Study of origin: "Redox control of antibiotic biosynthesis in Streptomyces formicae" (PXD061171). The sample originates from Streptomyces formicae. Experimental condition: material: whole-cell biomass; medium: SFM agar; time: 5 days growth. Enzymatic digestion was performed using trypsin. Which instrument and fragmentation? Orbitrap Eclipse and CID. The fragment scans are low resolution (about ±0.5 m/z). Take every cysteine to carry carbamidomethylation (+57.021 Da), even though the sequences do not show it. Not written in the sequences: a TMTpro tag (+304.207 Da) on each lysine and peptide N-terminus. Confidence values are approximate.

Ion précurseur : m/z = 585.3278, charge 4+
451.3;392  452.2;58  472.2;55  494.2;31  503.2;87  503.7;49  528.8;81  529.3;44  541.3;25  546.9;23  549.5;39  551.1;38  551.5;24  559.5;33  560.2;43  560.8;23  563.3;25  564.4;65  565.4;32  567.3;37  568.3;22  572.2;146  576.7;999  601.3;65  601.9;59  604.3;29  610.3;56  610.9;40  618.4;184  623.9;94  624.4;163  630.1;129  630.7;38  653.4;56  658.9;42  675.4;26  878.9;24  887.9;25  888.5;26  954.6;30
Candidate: WIADNTNPEGLTGTLK (prob. 0.90)
Elemental formula: C92[13C]14H170N22[15N]4O32
Precursor error: -0.2 ppm
Observed mass: 2337.282 Da
Peaks accounted for: 576.7 [a2], 451.3 [y1], 503.2 [b6++], 564.4 [y2], 452.2 [y1 isotope], 610.3 [y9++], 565.4 [y2 isotope], 604.3 [b2], 675.4 [b3]